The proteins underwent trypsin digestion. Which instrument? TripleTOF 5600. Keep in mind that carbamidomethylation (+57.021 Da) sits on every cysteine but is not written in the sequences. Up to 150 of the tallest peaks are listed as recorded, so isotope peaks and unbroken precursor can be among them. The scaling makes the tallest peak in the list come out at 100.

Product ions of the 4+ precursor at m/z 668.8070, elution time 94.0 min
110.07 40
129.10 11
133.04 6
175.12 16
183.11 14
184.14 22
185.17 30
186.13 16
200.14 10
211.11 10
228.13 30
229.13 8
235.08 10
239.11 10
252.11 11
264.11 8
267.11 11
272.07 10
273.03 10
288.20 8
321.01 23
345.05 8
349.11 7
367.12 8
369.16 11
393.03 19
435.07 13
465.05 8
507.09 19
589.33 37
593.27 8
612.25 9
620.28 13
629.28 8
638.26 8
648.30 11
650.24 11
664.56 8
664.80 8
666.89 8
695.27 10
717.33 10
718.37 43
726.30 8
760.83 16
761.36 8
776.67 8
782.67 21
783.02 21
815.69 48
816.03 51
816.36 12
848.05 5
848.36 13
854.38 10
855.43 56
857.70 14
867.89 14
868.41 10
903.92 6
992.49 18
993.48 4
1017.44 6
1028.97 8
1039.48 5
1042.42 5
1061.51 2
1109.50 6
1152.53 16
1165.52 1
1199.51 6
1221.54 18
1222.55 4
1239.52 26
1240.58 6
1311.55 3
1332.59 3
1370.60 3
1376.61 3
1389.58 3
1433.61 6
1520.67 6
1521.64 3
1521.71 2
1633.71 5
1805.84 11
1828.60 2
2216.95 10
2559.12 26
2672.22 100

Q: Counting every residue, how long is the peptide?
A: Number of residues: 23.

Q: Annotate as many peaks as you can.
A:
175.12 y1 +R
589.33 y5
718.37 y6 +E
855.43 y7 +H
992.49 y8 +H
620.28 y10++ +SC
1376.61 y11 +H
1433.61 y12 +G
760.83 y13++ +S
1633.71 y14 +L
867.89 y15++ +T
1805.84 y16 +A
648.30 y17+++ +H
1028.97 y18++ +N
2216.95 y19 +C
782.67 y20+++ +E
815.69 y21+++ +V
2559.12 y22 +N
228.13 b2 +IN
1039.48 b9
1152.53 b10 +L
717.33 b13++ +SGH
1520.67 b14 +S
1042.42 b18++
229.13 y2-NH3
1221.54 y10-H2O
211.11 b2-NH3
200.14 a2
664.56 precursor-NH3++++
252.11 NH internal
133.04 immonium C(cam)
664.80 precursor-NH3++++ 13C
783.02 y20+++ 13C
1222.55 y10-H2O 13C

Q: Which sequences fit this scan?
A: INVECNHATLSGHSCHHELETAR
Estimated probability: 99%

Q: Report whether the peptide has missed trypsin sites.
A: No missed cleavages.

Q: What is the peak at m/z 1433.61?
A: For m/z 1433.61, the assignment is y12: the last 12 residues (GHSCHHELETAR), charge 1+.

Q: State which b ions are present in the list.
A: b2, b9, b10, b13, b14 and b18.

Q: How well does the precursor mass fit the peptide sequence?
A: Since the calculated m/z is 668.8068, the error works out to +0.3 ppm.